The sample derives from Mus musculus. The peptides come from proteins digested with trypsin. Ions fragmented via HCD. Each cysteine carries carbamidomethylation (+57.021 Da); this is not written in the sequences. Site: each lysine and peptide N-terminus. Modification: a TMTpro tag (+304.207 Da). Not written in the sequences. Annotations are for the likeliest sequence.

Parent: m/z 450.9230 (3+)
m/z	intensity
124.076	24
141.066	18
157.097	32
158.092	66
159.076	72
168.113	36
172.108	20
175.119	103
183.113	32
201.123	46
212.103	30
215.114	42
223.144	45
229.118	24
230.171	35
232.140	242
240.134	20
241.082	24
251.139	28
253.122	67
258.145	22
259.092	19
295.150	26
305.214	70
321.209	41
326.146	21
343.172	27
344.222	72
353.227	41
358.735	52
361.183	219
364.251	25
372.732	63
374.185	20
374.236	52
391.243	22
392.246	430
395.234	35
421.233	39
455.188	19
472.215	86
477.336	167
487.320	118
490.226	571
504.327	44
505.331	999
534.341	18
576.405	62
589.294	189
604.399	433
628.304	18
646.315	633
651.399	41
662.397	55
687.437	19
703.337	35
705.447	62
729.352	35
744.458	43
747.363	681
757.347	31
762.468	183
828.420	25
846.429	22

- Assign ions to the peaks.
    175.12 y1
  232.14 y2
  361.18 y3
  490.23 y4
  589.29 y5
  295.15 y5^2
  646.32 y6
  747.36 y7
  374.19 y7^2
  846.43 y8
  392.25 b1
  505.33 b2
  604.40 b3
  705.45 b4
  762.47 b5
  158.09 y1-NH3
  215.11 y2-NH3
  343.17 y3-H2O
  472.22 y4-H2O
  628.30 y6-H2O
  729.35 y7-H2O
  828.42 y8-H2O
  487.32 b2-H2O
  687.44 b4-H2O
  744.46 b5-H2O
  364.25 a1
  477.34 a2
  576.41 a3
  141.07 int(TG-H2O)
  157.10 int(GV)
  159.08 int(TG)
  183.11 int(VT-H2O)
  201.12 int(VT)
  229.12 int(VE)
  240.13 int(VTG-H2O)
  241.08 int(EE-H2O)
  258.15 int(VTG)
  259.09 int(EE)
  305.21 cleaved tag

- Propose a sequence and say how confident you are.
  1. SIVTGVEEGR	99%

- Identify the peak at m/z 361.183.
  You are looking at y3 at m/z 361.183, which corresponds to the last 3 residues (EGR), charge 1+.

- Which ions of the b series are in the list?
  b1, b2, b3, b4 and b5.